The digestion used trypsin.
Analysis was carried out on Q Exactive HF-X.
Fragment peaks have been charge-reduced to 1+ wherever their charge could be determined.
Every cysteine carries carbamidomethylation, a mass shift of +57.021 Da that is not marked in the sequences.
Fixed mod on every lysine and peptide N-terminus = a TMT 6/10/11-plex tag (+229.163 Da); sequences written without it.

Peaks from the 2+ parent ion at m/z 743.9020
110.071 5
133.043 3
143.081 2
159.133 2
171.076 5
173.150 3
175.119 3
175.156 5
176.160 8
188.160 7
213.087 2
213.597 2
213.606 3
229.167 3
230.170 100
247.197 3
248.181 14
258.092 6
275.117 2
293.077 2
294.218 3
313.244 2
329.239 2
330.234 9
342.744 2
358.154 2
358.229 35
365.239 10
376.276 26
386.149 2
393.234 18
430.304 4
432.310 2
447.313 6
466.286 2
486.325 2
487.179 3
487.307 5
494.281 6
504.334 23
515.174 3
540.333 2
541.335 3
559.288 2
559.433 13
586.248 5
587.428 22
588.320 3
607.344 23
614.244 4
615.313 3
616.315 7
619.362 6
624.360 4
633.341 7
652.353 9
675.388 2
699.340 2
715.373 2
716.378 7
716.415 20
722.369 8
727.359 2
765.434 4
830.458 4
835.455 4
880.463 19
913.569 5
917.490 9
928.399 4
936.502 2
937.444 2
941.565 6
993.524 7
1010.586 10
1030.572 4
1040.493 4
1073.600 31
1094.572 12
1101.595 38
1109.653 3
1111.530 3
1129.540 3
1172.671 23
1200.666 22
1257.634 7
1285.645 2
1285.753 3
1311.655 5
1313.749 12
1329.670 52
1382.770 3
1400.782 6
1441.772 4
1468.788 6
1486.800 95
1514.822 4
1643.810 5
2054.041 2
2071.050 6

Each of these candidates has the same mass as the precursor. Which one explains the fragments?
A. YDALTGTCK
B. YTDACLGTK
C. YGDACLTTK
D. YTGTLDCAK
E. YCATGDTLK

Answer: D

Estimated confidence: confident, 99%
Peak annotations: 133.043 [immonium C(cam)], 230.170 [cleaved tag], 365.239 [a1], 376.276 [y1], 393.234 [b1], 447.313 [y2], 466.286 [a2], 494.281 [b2], 607.344 [y3], 624.360 [a4], 652.353 [b4], 722.369 [y4], 765.434 [b5], 835.455 [y5], 880.463 [b6], 936.502 [y6], 993.524 [y7], 1040.493 [b7], 1094.572 [y8], 1111.530 [b8], 1486.800 [precursor]